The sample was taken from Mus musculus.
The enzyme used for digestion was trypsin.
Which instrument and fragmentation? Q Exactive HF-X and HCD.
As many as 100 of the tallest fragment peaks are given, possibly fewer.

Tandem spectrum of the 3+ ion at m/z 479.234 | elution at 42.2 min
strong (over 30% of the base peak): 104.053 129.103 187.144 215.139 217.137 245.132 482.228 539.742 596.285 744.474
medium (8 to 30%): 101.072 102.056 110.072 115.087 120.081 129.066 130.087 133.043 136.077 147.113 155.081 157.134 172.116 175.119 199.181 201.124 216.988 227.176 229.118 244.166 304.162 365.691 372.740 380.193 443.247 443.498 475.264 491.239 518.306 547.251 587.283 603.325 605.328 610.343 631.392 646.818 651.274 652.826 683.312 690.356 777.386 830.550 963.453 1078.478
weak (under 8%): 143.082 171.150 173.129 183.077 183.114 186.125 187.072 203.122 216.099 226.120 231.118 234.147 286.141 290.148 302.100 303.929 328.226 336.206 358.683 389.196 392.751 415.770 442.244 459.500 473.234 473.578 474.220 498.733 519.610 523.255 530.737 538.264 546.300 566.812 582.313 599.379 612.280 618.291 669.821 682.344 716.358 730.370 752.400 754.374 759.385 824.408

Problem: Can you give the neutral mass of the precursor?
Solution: A neutral mass of 1434.680 Da follows from (m/z − 1.00728) × 3.

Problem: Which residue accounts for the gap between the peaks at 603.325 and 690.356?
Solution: The residue mass of serine (S) is 87.032, which matches the gap of 87.031.

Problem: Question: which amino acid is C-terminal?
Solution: D (aspartate).

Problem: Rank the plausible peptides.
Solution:
  MLLN(+0.98)GESSQGKRD [very strong]

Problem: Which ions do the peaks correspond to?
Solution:
ion	m/z
imm(Q)	101.072
imm(E)	102.056
imm(M)	104.053
a2	217.137
b2	245.132
internal-LN(+0.98)G	286.141
y2	290.148
internal-N(+0.98)GE	302.100
y7-H2O++	380.193
y7++	389.196
y4	475.264
y9++	482.228
y10-H2O++	530.737
y10++	539.742
y11-H2O++	587.283
y11++	596.285
y5	603.325
y12++	652.826
y6	690.356
y7	777.386
y9	963.453
y10	1078.478

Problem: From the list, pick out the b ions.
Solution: b2.

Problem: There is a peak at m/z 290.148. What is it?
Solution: The m/z 290.148 peak is y2, meaning the last 2 residues (RD), charge 1+.